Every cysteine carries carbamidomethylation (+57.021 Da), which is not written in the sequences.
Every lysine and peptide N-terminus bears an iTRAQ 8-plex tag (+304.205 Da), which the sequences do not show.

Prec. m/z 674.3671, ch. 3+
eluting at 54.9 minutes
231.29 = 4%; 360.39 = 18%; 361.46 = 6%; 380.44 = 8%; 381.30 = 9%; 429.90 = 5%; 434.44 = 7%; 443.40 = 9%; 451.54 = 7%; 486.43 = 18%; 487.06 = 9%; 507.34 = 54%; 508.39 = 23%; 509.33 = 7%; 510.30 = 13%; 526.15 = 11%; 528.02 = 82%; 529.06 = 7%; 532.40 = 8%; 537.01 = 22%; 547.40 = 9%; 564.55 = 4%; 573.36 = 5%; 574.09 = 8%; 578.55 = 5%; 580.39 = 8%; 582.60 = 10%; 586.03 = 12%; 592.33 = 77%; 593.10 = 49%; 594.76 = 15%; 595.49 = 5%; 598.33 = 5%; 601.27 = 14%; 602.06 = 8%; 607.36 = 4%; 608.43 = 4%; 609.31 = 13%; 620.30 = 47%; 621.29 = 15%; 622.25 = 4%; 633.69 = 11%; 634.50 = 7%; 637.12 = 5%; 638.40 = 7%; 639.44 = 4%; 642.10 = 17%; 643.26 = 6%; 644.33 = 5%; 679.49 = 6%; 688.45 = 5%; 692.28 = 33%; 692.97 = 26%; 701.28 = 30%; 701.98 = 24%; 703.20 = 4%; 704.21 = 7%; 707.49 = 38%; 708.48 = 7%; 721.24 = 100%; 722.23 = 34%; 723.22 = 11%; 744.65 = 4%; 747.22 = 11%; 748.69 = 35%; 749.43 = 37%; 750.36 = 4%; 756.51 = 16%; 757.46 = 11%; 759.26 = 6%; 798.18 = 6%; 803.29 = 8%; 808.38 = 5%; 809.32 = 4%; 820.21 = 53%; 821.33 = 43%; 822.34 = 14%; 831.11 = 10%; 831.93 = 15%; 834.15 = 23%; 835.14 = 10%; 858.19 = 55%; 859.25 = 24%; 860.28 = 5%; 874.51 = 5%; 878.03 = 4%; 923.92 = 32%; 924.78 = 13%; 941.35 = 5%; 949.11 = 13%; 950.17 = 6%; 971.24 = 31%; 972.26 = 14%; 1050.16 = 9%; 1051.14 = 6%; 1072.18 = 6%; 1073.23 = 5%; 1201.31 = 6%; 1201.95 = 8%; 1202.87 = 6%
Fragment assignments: 507.34: y4 | 620.30: y5 | 721.24: y6 | 820.21: y7 | 526.15: y9++ | 582.60: y10++ | 547.40: b2 | 759.26: b4 | 858.19: b5 | 971.24: b6 | 537.01: b7++ | 601.27: b8++ | 701.28: b10++ | 831.93: b12++ | 923.92: b14++ | 704.21: y6-NH3 | 528.02: b7-H2O++ | 592.33: b8-H2O++ | 692.28: b10-H2O++ | 508.39: y4 iso1 | 621.29: y5 iso1 | 722.23: y6 iso1 | 859.25: b5 iso1 | 972.26: b6 iso1
Candidate: ELDPVLTEVTLM[+15.9949]NAR 99%
Formula: C80[13C]7H149N22[15N]O29S
Share of listed intensity explained: 50%
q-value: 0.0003
Protein: Conserved oligomeric Golgi complex subunit 4 (Cog4, A6IZ72)
Protein positions: 351-365
Order taken from the database: E1-L2, D3-P4, N13-A14

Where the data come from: The analysed material came from Rattus rattus. The sample: material: INS-1E insulinoma cells; strain: INS-1E. Protein digestion was performed with trypsin. Run on LTQ Orbitrap Velos, fragmented with CID. Fragment m/z values are accurate only to about 0.5.